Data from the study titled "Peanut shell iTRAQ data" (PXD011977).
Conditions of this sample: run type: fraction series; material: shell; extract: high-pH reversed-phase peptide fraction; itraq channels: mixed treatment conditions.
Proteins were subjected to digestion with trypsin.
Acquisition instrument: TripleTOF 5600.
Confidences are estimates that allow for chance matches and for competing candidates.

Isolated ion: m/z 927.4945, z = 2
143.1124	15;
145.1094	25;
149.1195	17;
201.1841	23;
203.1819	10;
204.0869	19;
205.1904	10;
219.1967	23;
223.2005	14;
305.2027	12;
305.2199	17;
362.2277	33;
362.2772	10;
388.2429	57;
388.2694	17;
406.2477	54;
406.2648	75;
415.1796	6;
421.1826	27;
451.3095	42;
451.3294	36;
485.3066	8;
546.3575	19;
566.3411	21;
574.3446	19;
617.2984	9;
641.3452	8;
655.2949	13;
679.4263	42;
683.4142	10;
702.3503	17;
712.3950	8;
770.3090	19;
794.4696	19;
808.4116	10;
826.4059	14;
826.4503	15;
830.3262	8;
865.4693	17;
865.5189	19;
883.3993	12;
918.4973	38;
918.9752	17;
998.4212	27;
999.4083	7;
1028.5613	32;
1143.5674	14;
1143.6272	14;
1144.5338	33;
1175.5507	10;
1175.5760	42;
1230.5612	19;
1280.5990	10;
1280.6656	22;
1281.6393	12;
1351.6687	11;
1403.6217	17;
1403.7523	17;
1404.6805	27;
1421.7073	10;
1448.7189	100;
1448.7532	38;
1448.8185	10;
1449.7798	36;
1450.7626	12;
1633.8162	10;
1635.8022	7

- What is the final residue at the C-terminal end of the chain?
  K (lysine).

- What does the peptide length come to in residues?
  11 amino acid residues.

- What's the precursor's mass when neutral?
  That works out to 1852.974 Da: (m/z − 1.00728) × 2.

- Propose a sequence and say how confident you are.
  {"[iTRAQ8plex]-TPAHDYADLDK[iTRAQ8plex]": "99%"}

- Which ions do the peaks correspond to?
  y1+ (451.3095), y2+ (566.3411), y3+ (679.4263), y4+ (794.4696), y6+ (1028.5613), y7+ (1143.5674), y8+ (1280.6656), y9+ (1351.6687), y10+ (1448.7189), b1+ (406.2648), b3+ (574.3446), b5+ (826.4503), b8+ (1175.5760), b10++ (702.3503), b2-H2O+ (485.3066), b5-H2O+ (808.4116), a3+ (546.3575), prec-H2O++ (918.4973), prec-NH3++ (918.9752), ADLD internal (415.1796), PAHD internal (421.1826)

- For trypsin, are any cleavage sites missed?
  No missed cleavages.

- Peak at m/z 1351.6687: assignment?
  At m/z 1351.6687: y9+, corresponding to the last 9 residues (AHDYADLDK), charge 1+.

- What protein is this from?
  Tyrosinase copper-binding domain-containing protein (Ahy_A03g010959, A0A445DP80), residues 129 to 139 (other genes whose proteins hold it: 1).

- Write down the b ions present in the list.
  b1, b3, b5, b8 and b10.